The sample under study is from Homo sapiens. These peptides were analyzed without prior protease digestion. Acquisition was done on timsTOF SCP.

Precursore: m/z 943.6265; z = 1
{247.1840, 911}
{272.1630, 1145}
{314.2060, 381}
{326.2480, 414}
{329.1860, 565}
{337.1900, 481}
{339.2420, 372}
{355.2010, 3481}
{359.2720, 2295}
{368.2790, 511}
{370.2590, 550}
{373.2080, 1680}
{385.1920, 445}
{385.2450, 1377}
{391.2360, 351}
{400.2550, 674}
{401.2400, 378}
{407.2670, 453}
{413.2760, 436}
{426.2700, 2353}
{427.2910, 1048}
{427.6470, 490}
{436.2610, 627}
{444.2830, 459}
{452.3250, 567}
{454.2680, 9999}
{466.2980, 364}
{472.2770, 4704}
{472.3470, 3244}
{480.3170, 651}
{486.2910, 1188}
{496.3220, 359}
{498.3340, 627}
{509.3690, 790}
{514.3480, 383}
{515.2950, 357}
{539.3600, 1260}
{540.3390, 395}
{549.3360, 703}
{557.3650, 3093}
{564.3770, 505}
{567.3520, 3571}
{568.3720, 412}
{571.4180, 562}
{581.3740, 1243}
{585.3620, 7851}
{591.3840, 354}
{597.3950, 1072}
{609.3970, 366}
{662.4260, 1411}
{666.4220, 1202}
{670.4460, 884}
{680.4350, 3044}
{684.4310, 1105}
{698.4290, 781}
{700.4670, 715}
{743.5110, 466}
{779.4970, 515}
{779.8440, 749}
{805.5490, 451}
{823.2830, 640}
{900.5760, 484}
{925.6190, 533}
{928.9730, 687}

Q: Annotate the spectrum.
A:
359.2720 y(3) +LVK
472.3470 y(4) +I
571.4180 y(5) +V
743.5110 y(7) +AT
272.1630 b(3) +SLA
373.2080 b(4) +T
472.2770 b(5) +V
585.3620 b(6) +I
698.4290 b(7) +L
355.2010 b(4)-H2O
454.2680 b(5)-H2O
567.3520 b(6)-H2O
680.4350 b(7)-H2O
779.4970 b(8)-H2O
444.2830 a(5)
557.3650 a(6)
670.4460 a(7)
925.6190 parent-H2O
314.2060 int(TVI)
326.2480 int(VIL)
385.2450 int(LATV)
427.2910 int(TVIL)

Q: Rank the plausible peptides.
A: SLATVILVK, near certain, 99%

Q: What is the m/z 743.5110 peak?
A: The peak at m/z 743.5110 is assigned to y(7), which represents the last 7 residues (ATVILVK), charge 1+.

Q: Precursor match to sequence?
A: With a calculated m/z of 943.6186, the error comes to +8.3 ppm.